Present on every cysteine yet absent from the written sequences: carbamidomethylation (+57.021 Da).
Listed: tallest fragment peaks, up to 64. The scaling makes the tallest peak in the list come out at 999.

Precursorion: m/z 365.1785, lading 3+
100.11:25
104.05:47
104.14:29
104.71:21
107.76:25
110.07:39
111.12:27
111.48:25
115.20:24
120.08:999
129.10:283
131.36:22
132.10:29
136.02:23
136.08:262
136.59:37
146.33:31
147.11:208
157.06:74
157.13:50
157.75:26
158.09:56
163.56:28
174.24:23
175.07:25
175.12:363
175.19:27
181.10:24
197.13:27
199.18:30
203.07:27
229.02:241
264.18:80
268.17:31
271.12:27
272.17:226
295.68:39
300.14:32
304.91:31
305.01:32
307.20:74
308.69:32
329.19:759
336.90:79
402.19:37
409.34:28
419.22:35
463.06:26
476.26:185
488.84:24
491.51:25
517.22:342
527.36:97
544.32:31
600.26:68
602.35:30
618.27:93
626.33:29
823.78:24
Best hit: MRGGDTFGPR, 0.99
Modifications: none | Precursor error: +0.2 ppm | Matched intensity: 57% | Bond coverage: 6 of 9 | Observed mass: 1092.514 Da
Ion assignments:
100.11:25 ?
104.05:47 M immonium
104.14:29 ?
104.71:21 ?
107.76:25 ?
110.07:39 ?
111.12:27 ?
111.48:25 ?
115.20:24 ?
120.08:999 F immonium
129.10:283 ?
131.36:22 ?
132.10:29 ?
136.02:23 ?
136.08:262 ?
136.59:37 y2^2
146.33:31 ?
147.11:208 ?
157.06:74 ?
157.13:50 ?
157.75:26 ?
158.09:56 y1-NH3
163.56:28 ?
174.24:23 ?
175.07:25 ?
175.12:363 y1
175.19:27 ?
181.10:24 ?
197.13:27 ?
199.18:30 ?
203.07:27 ?
229.02:241 ?
264.18:80 ?
268.17:31 ?
271.12:27 b2-NH3
272.17:226 y2
295.68:39 ?
300.14:32 ?
304.91:31 ?
305.01:32 ?
307.20:74 ?
308.69:32 ?
329.19:759 y3
336.90:79 ?
402.19:37 b4
409.34:28 ?
419.22:35 ?
463.06:26 ?
476.26:185 y4
488.84:24 ?
491.51:25 ?
517.22:342 b5
527.36:97 ?
544.32:31 ?
600.26:68 b6-H2O
602.35:30 ?
618.27:93 b6
626.33:29 ?
823.78:24 ?

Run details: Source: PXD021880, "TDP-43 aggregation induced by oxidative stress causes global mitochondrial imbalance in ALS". Organism(s): Mus musculus. Digested with trypsin. Acquired on Q Exactive HF. Processing: isotope clusters collapsed and converted to charge 1; other peaks left as measured.